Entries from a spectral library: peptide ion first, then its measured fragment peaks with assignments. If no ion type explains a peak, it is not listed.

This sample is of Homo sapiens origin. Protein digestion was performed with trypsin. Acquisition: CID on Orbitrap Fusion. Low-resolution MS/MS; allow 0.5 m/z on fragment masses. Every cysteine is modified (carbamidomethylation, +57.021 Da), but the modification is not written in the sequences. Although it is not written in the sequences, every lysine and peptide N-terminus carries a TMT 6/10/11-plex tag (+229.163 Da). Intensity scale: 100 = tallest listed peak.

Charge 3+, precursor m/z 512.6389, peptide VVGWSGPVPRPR
263.18	29	y4 2+
272.20	23	y2
301.35	15	a1
329.29	25	b1
361.39	40	y6 2+
390.20	64	y7 2+
399.32	25	b6-H2O 2+
428.35	16	b2 or y3
485.34	53	b3
486.38	16	b3 13C
508.23	32	y4-NH3
525.33	59	y4
554.83	28	y10 2+ or b9 2+
604.71	100	y11 2+
607.31	12	y5-NH3
633.03	33	b10 2+
671.37	30	b4
681.85	49	b11 2+
721.35	17	y6
758.35	32	b5
759.48	16	b5 13C
815.30	70	b6
816.31	36	b6 13C
Assignment confidence: 99%

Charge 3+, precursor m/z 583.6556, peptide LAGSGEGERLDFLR
175.18	4	y1
343.27	4	b1
410.51	11	y6 2+
414.28	3	b2
435.31	29	y3
436.30	11	y3 13C
471.39	3	b3
503.58	54	y8 2+
550.36	5	y4
551.39	2	y4 13C
567.89	4	y9 2+
577.84	10	precursor-H2O 3+
615.33	4	b5
658.18	100	b11 2+
663.34	6	y5
664.30	3	y5 13C
668.31	3	y12 2+
704.23	15	y13 2+
731.72	31	b12 2+
744.31	20	b6
745.29	8	b6 13C
788.22	38	b13 2+
Assignment confidence: 99%